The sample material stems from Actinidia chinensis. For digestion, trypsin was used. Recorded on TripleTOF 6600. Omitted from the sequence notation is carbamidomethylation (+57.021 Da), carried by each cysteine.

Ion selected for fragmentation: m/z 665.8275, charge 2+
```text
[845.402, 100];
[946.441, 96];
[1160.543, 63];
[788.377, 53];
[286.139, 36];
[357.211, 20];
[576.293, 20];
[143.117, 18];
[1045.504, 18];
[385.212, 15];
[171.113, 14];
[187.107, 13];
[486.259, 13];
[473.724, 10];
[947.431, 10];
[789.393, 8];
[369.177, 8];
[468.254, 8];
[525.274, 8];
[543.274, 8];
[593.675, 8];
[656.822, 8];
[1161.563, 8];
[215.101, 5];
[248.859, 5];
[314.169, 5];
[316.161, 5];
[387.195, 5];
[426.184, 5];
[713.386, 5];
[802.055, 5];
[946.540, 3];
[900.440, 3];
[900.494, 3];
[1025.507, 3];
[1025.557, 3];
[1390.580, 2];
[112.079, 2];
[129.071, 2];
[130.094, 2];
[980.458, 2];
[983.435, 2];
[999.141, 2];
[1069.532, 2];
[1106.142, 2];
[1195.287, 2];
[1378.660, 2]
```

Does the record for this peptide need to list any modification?
None.

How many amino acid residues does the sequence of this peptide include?
Residues: 14.

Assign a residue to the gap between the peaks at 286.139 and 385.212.
Difference 99.073, in line with valine (V) (residue mass 99.068).

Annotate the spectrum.
845.40 y(9); 946.44 y(10); 1160.54 y(12); 788.38 y(8); 286.14 b(3); 357.21 a(4); 576.29 y(6); 143.12 a(2); 1045.50 y(11); 385.21 b(4); 171.11 b(2); 187.11 internal-VD-CO; 486.26 b(5); 473.72 y(10)^2+; 468.25 b(5)-H2O; 525.27 b(6)-H2O; 543.27 b(6); 656.82 parent-H2O^2+; 215.10 internal-VD; 314.17 internal-VDV; 1069.53 b(12)

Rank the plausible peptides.
AVDVTGPDGSAVDK (prob. 99%)